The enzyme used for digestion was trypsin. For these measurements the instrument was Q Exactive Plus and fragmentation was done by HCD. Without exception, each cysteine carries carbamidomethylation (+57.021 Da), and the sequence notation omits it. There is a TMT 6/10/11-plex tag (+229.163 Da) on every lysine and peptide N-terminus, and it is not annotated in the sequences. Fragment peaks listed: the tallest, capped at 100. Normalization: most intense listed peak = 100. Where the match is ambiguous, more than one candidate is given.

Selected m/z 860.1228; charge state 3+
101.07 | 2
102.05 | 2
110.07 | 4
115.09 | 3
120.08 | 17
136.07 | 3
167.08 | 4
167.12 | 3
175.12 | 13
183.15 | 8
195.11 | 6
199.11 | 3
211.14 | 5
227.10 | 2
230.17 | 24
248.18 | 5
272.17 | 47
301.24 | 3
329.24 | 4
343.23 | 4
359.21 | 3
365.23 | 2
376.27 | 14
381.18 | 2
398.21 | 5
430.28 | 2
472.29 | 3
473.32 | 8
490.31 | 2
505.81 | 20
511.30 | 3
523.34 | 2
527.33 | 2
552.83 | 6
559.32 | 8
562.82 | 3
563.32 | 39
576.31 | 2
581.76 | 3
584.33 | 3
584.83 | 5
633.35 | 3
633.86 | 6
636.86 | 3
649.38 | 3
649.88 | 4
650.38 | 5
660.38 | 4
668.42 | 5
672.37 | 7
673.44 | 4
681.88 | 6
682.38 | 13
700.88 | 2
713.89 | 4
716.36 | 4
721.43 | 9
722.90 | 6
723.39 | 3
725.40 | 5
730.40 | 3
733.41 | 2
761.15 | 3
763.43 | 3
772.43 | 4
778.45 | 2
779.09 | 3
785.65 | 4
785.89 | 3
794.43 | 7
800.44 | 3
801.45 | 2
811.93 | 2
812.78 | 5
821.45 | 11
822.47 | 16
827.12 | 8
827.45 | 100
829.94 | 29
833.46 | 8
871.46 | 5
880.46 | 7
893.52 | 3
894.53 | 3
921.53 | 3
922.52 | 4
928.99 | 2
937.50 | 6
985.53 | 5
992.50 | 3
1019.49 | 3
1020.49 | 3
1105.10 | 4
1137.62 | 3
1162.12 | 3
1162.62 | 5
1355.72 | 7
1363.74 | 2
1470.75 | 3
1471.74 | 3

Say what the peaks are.
| m/z | ion |
|---|---|
| 827.45 | prec-H3PO4^3 |
| 272.17 | y2 |
| 563.32 | b8^2 |
| 829.94 | b13^2 |
| 230.17 | cleaved tag |
| 505.81 | b7^2 |
| 120.08 | Imm-F |
| 822.47 | y8-H3PO4 |
| 175.12 | y1 |
| 721.43 | y7-H3PO4 |
| 183.15 | internal PL-CO |
| 1355.72 | y13-H3PO4 |
| 880.46 | b14^2 |
| 672.37 | b10^2 |
| 937.50 | y9-H3PO4 |
| 722.90 | b11^2 |
| 211.14 | internal PL |
| 871.46 | b14-H2O^2 |
| 398.21 | y4-H3PO4 |
| 985.53 | b16^2 |
| 668.42 | b4-NH3 |
| 343.23 | b4^2 |
| 329.24 | b1 |
| 713.89 | b11-H2O^2 |
| 1105.10 | b19-H3PO4^2 |
| 772.43 | b12^2 |
| 1471.74 | y14-H3PO4+i |
| 199.11 | internal TP |
| 511.30 | y5-H3PO4 |
| 1137.62 | y11-H3PO4 |
| 1470.75 | y14-H3PO4 |
| 636.86 | b9^2 |
| 301.24 | a1 |
| 763.43 | b12-H2O^2 |
| 430.28 | b2 |
| 928.99 | b15^2 |

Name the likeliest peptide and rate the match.
VTVRPLDDFATVDTPILGS(+79.97)PR
Estimated probability: 0.99